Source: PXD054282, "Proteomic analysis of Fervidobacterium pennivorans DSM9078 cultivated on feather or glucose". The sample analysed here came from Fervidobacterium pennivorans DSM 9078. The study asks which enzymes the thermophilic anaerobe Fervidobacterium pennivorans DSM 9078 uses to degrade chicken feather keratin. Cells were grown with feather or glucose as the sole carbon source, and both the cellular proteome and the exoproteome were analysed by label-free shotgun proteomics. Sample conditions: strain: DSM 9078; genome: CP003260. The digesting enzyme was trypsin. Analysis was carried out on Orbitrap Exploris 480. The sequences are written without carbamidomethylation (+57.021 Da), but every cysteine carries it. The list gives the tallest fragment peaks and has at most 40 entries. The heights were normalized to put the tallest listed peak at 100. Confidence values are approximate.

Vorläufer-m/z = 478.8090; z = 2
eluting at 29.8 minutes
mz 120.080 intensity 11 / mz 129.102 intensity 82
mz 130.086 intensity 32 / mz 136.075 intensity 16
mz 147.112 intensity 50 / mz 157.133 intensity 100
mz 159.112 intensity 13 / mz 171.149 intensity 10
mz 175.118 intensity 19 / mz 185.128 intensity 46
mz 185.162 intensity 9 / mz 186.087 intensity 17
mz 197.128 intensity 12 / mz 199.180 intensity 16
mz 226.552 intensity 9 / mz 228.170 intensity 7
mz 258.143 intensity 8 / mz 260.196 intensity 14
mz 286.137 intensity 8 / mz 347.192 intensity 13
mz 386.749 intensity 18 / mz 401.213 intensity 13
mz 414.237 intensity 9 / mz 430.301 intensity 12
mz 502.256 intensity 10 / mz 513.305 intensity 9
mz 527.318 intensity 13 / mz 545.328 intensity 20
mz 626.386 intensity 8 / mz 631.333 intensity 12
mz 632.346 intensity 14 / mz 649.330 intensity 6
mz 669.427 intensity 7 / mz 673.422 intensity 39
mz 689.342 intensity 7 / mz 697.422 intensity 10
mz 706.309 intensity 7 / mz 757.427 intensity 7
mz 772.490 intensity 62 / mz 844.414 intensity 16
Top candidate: AIVKDGILK 99%
Modified residues: none
Formula: C44H81N11O12
Calculated monoisotopic mass: 955.6066 Da
Precursor mass error: -3.3 ppm
Matched intensity: 67%
Cleavages seen: 6 of 8
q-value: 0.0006
Precursor neutral mass: 955.603 Da
Residues whose order the peaks leave open: A1-I2, G6-I7
Annotation: 147.112 y1 +K | 260.196 y2 +L | 430.301 y4 +GI | 545.328 y5 +D | 673.422 y6 +K | 772.490 y7 +V | 386.749 y7^2 | 185.128 b2 +AI | 527.318 b5 +VKD | 697.422 b7 +GI | 129.102 y1-H2O | 130.086 y1-NH3 | 157.133 a2 | 669.427 a7 | 228.170 internal-VK | 286.137 internal-DGI | 414.237 internal-KDGI